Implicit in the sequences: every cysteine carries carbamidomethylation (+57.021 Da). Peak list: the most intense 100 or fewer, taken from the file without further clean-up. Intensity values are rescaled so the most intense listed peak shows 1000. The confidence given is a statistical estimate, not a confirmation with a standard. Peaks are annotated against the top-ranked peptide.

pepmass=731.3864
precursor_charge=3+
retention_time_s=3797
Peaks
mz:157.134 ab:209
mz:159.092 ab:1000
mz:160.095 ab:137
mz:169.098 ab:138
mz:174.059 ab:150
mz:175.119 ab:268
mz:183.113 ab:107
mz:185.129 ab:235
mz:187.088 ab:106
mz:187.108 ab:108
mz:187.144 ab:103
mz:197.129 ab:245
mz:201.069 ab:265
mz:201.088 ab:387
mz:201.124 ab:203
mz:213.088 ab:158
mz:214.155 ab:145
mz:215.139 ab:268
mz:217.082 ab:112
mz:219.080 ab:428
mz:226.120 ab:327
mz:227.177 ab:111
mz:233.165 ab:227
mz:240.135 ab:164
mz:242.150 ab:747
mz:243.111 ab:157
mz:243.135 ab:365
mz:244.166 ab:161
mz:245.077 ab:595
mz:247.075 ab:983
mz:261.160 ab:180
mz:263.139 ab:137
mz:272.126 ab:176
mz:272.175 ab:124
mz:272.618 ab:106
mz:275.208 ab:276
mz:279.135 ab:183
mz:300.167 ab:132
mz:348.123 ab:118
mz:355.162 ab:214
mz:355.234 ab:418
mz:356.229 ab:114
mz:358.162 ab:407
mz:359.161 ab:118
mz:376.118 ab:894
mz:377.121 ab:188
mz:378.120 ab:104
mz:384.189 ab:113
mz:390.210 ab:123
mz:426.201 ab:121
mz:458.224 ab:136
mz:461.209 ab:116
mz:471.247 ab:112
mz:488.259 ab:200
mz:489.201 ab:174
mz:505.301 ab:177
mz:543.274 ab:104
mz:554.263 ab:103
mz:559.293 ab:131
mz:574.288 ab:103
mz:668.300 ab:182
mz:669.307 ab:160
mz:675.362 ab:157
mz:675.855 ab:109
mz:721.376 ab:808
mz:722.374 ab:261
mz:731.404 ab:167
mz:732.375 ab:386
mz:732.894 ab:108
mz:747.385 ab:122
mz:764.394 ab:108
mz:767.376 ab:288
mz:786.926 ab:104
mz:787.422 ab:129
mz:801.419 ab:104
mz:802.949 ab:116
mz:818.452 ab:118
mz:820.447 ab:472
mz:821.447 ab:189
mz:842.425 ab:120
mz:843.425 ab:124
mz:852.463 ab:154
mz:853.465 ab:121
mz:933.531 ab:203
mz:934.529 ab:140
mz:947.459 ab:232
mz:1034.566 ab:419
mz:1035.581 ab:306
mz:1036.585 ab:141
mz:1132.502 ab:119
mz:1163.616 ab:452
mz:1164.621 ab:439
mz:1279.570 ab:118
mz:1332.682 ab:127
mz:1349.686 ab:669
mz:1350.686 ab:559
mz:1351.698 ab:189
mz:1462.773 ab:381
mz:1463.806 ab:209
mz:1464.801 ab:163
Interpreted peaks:
  159.092 imm W
  247.075 b2+
  376.118 b3+
  721.376 y6+
  1349.686 y11+
  1350.686 y11+ M+1
  820.447 y7+
  1163.616 y10+
  1164.621 y10+ M+1
  219.080 a2+
  1034.566 y9+
  355.234 internal-ILQ
  358.162 internal-DEI
  1462.773 y12+
  275.208 y2+
  722.374 y6+ M+1
  933.531 y8+
  821.447 y7+ M+1
  1351.698 y11+ M+2
  377.121 b3+ M+1
  505.301 y4+
  489.201 b4+
  675.362 y11++
  852.463 y14++
  934.529 y8+ M+1
  160.095 imm W M+1
  787.422 y13-NH3++
  1332.682 y11-NH3+
  843.425 b7+
  348.123 a3+
  461.209 a4+
  471.247 internal-DEIL
  786.926 y13-H2O++
Rank 1: MDEILQLWETLVSETEKK
P(correct): 0.99
Other possibilities: none in contention
PTMs: none; Calculated mass: 2191.1082 Da; Precursor mass error: +13.3 ppm; Intensity explained: 48%; Observed mass: 2191.137 Da

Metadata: The peptides come from proteins digested with trypsin. Measured on Q Exactive HF.